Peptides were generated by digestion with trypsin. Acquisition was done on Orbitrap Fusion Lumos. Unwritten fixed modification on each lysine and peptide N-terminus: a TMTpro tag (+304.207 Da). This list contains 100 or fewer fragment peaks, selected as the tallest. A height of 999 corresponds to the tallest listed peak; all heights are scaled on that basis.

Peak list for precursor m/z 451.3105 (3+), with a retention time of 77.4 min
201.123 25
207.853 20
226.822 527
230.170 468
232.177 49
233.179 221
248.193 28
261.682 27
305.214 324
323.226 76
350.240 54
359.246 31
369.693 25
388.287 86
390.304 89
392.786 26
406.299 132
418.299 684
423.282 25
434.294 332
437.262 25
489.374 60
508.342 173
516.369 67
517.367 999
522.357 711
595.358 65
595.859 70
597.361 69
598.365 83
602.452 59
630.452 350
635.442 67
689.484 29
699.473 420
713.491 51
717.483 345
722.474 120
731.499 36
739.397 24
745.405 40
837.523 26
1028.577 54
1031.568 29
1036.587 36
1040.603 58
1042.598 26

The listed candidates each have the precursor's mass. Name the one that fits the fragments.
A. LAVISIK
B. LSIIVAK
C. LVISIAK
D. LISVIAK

Chosen: C (LVISIAK). Matched b and y ions by option: 1 for A, 4 for B, 8 for C and 5 for D.

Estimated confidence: 0.95
Interpreted peaks: 517.367 = b2; 522.357 = y2; 418.299 = b1; 699.473 = b4-H2O; 630.452 = b3; 717.483 = b4; 434.294 = y1-NH3; 305.214 = tag ion; 722.474 = y4; 390.304 = a1; 635.442 = y3; 489.374 = a2; 602.452 = a3; 689.484 = a4; 261.682 = y2^2; 201.123 = int(IS)